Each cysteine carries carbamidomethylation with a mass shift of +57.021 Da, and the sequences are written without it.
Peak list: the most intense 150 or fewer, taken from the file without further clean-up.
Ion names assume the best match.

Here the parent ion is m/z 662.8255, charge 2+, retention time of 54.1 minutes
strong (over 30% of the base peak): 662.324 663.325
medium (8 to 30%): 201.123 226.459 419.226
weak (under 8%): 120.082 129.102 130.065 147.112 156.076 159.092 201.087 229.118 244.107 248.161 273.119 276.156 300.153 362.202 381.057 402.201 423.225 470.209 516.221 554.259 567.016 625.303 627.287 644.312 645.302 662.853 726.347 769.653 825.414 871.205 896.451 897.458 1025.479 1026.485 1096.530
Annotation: y(1) at 147.112 | y(2) at 276.156 | y(3) at 423.225 | y(4) at 554.259 | y(5) at 625.303 | y(6) at 726.347 | y(7) at 825.414 | y(8) at 896.451 | y(9) at 1025.479 | y(10) at 1096.530 | b(2) at 229.118 | b(3) at 300.153 | y(1)-H2O at 129.102 | a(2) at 201.123 | immonium F at 120.082 | y(8) isotope at 897.458 | y(9) isotope at 1026.485
Top hit: DLAEAVTAMFEK [confident, 99%]
Molecular formula: C58H93N13O20S; Calculated mass: 1323.6381 Da; Bond coverage: 10 of 11; Order taken from the database: D1-L2

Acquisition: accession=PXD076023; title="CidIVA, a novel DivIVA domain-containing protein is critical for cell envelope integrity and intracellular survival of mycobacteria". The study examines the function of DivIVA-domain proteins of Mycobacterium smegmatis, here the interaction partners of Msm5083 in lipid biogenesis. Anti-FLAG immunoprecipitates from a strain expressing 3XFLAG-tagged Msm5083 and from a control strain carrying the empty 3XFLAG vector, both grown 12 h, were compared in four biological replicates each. Sample details: organism: Mycobacterium smegmatis; material: cell lysate immunoprecipitate; treatment: anti-FLAG pull-down; time: 12 h growth. Enzyme: trypsin. Acquisition details: instrument orbitrap, fragmentation HCD.